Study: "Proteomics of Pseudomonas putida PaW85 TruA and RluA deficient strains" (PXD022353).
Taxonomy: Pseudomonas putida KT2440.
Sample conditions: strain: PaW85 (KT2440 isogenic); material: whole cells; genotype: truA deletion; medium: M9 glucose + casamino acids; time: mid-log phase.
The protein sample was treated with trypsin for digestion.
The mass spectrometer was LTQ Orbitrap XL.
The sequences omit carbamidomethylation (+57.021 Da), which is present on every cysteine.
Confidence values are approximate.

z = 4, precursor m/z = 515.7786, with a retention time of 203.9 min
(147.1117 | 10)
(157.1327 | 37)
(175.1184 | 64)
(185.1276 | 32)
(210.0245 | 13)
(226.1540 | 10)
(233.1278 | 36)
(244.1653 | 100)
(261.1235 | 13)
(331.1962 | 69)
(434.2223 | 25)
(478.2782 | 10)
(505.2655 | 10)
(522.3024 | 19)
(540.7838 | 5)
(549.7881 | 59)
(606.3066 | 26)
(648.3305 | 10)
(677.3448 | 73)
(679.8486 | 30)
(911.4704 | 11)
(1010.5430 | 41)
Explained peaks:
ion	m/z
y1 +K	147.1117
y4 +GET	434.2223
y5 +A	505.2655
y6 +T	606.3066
y7 +A	677.3448
b8	911.4704
b9 +V	1010.5430
Suggested sequence: AMLMHLTLVPYIATAGETK (90%)
Elemental formula: C93H154N22O26S2 | Theoretical neutral mass: 2059.0846 Da | Mass error: +0.3 ppm | Explained intensity: 28% | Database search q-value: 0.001 | Protein match: CTP synthase (pyrG, Q88MG1) | Residues: 168-186 | Organism: Pseudomonas putida | Residues whose order the peaks leave open: A1-L8, P10-I12, G16-T18